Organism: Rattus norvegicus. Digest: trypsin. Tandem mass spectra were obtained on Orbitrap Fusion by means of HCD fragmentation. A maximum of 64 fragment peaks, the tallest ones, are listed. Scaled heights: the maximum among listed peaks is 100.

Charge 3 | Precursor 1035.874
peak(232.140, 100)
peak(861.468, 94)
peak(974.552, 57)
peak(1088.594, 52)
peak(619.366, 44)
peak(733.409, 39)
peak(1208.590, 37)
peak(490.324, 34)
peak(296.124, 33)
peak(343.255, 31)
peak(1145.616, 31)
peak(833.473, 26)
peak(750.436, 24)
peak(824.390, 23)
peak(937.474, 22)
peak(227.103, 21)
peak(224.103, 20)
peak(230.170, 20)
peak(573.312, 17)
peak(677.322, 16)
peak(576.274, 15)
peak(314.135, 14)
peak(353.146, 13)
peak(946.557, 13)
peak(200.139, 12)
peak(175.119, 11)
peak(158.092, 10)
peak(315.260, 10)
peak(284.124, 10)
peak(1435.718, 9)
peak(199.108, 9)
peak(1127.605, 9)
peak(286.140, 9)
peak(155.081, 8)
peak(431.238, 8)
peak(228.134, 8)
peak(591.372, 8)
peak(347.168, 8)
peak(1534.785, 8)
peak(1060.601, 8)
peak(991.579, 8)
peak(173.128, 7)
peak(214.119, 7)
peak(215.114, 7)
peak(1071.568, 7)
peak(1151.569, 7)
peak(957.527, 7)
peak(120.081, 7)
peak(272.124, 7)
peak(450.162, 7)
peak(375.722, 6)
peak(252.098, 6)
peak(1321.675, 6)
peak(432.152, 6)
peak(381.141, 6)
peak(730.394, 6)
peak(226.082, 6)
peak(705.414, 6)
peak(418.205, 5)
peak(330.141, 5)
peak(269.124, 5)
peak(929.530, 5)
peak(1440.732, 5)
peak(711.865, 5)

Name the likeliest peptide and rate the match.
{"(+229.16)-LFENQLNGPESIVNIGDVLFTGTADGR": 0.99}

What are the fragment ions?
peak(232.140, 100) y_2
peak(861.468, 94) b_5
peak(974.552, 57) b_6
peak(1088.594, 52) b_7
peak(619.366, 44) b_3
peak(733.409, 39) b_4
peak(1208.590, 37) y_12
peak(490.324, 34) b_2
peak(296.124, 33) internal-PES-H2O
peak(343.255, 31) b_1
peak(1145.616, 31) b_8
peak(833.473, 26) a_5
peak(750.436, 24) none
peak(824.390, 23) y_8
peak(937.474, 22) y_9
peak(227.103, 21) internal-PE
peak(224.103, 20) none
peak(230.170, 20) cleaved tag
peak(573.312, 17) none
peak(677.322, 16) y_7
peak(576.274, 15) y_6
peak(314.135, 14) internal-PES
peak(353.146, 13) none
peak(946.557, 13) a_6
peak(200.139, 12) internal-LN-CO
peak(175.119, 11) y_1
peak(158.092, 10) y_1-NH3
peak(315.260, 10) a_1
peak(284.124, 10) internal-GPE
peak(1435.718, 9) y_14
peak(199.108, 9) internal-PE-CO
peak(1127.605, 9) b_8-H2O
peak(286.140, 9) internal-IGD
peak(155.081, 8) internal-GP
peak(431.238, 8) none
peak(228.134, 8) internal-LN
peak(591.372, 8) a_3
peak(347.168, 8) y_3
peak(1534.785, 8) y_15
peak(1060.601, 8) a_7
peak(991.579, 8) none
peak(173.128, 7) none
peak(214.119, 7) internal-VN
peak(215.114, 7) y_2-NH3
peak(1071.568, 7) b_7-NH3
peak(1151.569, 7) y_11
peak(957.527, 7) b_6-NH3
peak(120.081, 7) imm(F)
peak(272.124, 7) internal-GDV
peak(450.162, 7) none
peak(375.722, 6) none
peak(252.098, 6) none
peak(1321.675, 6) y_13
peak(432.152, 6) none
peak(381.141, 6) none
peak(730.394, 6) none
peak(226.082, 6) none
peak(705.414, 6) a_4
peak(418.205, 5) y_4
peak(330.141, 5) y_3-NH3
peak(269.124, 5) internal-NGP
peak(929.530, 5) none
peak(1440.732, 5) b_11-H2O
peak(711.865, 5) none

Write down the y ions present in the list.
y1, y2, y3, y4, y6, y7, y8, y9, y11, y12, y13, y14 and y15.

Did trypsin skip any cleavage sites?
No missed cleavages.

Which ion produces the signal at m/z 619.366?
Peak m/z 619.366 -> b_3: the first 3 residues (LFE), charge 1+.

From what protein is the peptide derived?
Adipocyte plasma membrane-associated protein (Apmap, Q7TP48), residues 54 to 80; it is shared, with other genes numbering 1.